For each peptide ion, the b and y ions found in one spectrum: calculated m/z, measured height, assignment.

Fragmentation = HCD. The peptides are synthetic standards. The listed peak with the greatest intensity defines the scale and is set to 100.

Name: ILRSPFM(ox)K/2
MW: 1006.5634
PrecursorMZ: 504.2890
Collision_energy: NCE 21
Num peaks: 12
147.113 81 y1+
227.175 23 b2+
294.148 45 y2+
383.277 24 b3+
431.236 68 b7++
447.747 32 y7++
470.309 18 b4+
538.269 18 y4+
625.301 20 y5+
714.430 76 b6+
781.403 51 y6+
861.465 100 b7+

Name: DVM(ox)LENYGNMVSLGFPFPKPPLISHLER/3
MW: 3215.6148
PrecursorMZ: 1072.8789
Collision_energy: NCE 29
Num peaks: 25
175.119 16 y1+
215.103 16 b2+
362.138 100 b3+
475.222 22 b4+
531.309 23 y9++
604.265 17 b5+
641.337 5 y5+
643.883 9 y11++
765.943 26 y13++
839.477 10 y14++
867.988 25 y15++
881.371 12 b7+
924.530 11 y16++
968.046 34 y17++
1017.580 18 y18++
1061.610 41 y9+
1083.101 19 y19++
1140.122 16 y20++
1168.633 57 y21++
1250.164 33 y22++
1286.758 24 y11+
1307.186 44 y23++
1371.707 34 y24++
1428.249 23 y25++
1530.879 24 y13+

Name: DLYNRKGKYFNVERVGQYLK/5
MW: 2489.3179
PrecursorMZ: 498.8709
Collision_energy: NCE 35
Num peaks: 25
147.113 100 y1+
229.118 30 b2+
260.197 33 y2+
364.545 3 y9+++
423.260 9 y3+
432.259 12 y7++
488.272 13 b8++
496.780 51 y8++
546.314 60 y9++
548.635 3 y13+++
551.319 9 y4+
567.642 6 y14+++
569.804 7 b9++
603.336 45 y10++
610.340 6 y15+++
643.338 19 b10++
647.343 6 b16+++
676.870 34 y11++
690.029 34 b17+++
700.388 24 y17+++
707.409 6 y6+
744.383 4 b18+++
754.743 5 y18+++
758.401 36 y12++
1034.540 5 b17++

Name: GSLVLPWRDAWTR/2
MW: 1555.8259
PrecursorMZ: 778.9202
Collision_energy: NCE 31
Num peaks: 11
175.119 38 y1+
258.145 57 b3+
357.213 44 b4+
533.283 100 y4+
544.275 17 y8++
600.817 12 y9++
648.310 12 y5+
1024.557 73 b9+
1200.627 10 y9+
1281.674 11 b11+
1382.722 12 b12+

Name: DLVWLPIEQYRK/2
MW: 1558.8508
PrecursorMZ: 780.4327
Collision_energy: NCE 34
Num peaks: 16
147.113 14 y1+
229.118 50 b2+
328.187 53 b3+
467.261 22 y7++
514.266 23 b4+
523.803 7 y8++
594.336 6 y4+
616.843 3 y9++
627.350 6 b5+
666.377 1 y10++
723.378 7 y5+
836.462 3 y6+
933.515 100 y7+
1046.599 21 y8+
1232.679 16 y9+
1331.747 2 y10+

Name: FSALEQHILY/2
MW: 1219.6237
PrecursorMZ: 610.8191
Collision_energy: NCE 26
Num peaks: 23
182.081 69 y1+
235.108 66 b2+
295.165 55 y2+
306.145 37 b3+
407.198 23 b7++
408.249 2 y3+
419.229 14 b4+
458.250 6 y7++
463.740 68 b8++
493.769 14 y8++
520.282 55 b9++
537.285 6 y9++
545.308 19 y4+
548.271 9 b5+
673.367 21 y5+
676.330 6 b6+
802.409 72 y6+
813.389 38 b7+
915.493 56 y7+
926.473 90 b8+
986.531 100 y8+
1039.557 56 b9+
1073.563 49 y9+

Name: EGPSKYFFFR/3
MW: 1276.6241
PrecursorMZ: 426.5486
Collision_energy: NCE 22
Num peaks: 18
161.597 1 y2++
175.119 5 y1+
187.071 2 b2+
235.132 14 y3++
308.666 16 y4++
322.187 43 y2+
390.197 3 y5++
454.245 26 y6++
469.256 100 y3+
497.761 20 y7++
546.287 24 y8++
574.798 9 y9++
616.324 21 y4+
662.314 1 b6+
779.388 6 y5+
809.383 1 b7+
907.482 1 y6+
994.515 1 y7+

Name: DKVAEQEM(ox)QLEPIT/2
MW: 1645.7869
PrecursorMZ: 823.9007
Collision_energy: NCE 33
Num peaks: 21
120.066 3 y1+
233.150 18 y2+
244.129 11 b2+
330.202 100 y3+
343.198 9 b3+
400.693 1 b7++
414.235 12 b4+
459.245 3 y4+
474.211 6 b8++
538.240 8 b9++
543.277 11 b5+
594.782 4 b10++
659.303 1 b11++
671.336 8 b6+
707.830 1 b12++
764.372 1 b13++
800.378 10 b7+
947.414 8 b8+
1075.472 14 b9+
1188.557 8 b10+
1317.599 14 b11+

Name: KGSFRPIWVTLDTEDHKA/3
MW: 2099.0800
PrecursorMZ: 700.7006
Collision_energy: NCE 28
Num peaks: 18
218.150 6 y2+
355.209 12 y3+
486.774 8 b8++
515.246 5 y9++
536.309 16 b9++
586.832 9 b10++
643.374 4 b11++
700.888 100 b12++
786.462 2 b7+
815.353 9 y7+
873.446 7 b15++
928.437 7 y8+
941.976 10 b16++
957.989 3 y16++
972.541 4 b8+
986.500 17 y17++
1029.485 8 y9+
1071.610 3 b9+

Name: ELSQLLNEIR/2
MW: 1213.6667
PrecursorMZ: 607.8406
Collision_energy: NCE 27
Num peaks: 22
175.119 19 y1+
243.134 30 b2+
288.203 23 y2+
322.690 1 y5++
330.166 5 b3+
379.232 1 y6++
417.246 16 y3+
443.261 6 y7++
458.225 8 b4+
486.777 12 y8++
531.289 73 y4+
543.319 5 y9++
571.309 9 b5+
644.373 100 y5+
684.393 2 b6+
757.457 64 y6+
798.436 1 b7+
885.515 18 y7+
927.478 1 b8+
972.547 54 y8+
1040.562 1 b9+
1085.631 1 y9+